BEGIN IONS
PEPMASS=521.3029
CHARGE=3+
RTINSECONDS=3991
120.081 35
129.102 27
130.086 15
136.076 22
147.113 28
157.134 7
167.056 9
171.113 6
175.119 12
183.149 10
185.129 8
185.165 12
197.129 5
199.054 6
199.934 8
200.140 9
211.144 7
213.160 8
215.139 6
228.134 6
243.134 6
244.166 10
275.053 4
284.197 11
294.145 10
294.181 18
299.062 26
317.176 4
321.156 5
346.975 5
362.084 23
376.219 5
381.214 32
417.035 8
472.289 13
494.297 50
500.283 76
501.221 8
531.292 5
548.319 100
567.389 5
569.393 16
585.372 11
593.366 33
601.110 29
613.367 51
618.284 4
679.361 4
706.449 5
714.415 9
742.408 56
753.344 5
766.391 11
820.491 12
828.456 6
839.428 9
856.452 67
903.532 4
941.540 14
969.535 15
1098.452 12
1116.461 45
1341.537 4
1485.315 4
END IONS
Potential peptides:
* RITELENLVLSFK (99%)
Calculated mass: 1560.8875 Da | Precursor error: -0.4 ppm | Share of listed intensity explained: 58% | Bond coverage: 9 of 12 | Source protein: Cell division protein ZapB (FUT82_02840, A0A0B7GXT1) | Residues: 41-53 | Observed mass: 1560.887 Da | Order taken from the database: R1-E4
Marked peaks:
immonium F 120.081
y1-H2O+ 129.102
y1-NH3+ 130.086
y1+ 147.113
int(LV-CO) 185.165
int(IT-H2O) 197.129
int(NL-CO) 200.140
int(LV) 213.160
int(IT) 215.139
int(NL) 228.134
int(EL) 243.134
y2+ 294.181
y3+ 381.214
a4+ 472.289
y4+ 494.297
b4+ 500.283
a5+ 585.372
y5+ 593.366
b5+ 613.367
y6+ 706.449
a6+ 714.415
b6+ 742.408
y7+ 820.491
a7+ 828.456
b7-NH3+ 839.428
b7+ 856.452
a8+ 941.540
b8+ 969.535

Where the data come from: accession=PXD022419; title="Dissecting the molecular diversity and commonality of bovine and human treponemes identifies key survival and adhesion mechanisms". The sample: organism: Treponema phagedenis; material: cell pellet. enzyme=trypsin. For these measurements the instrument was Q Exactive.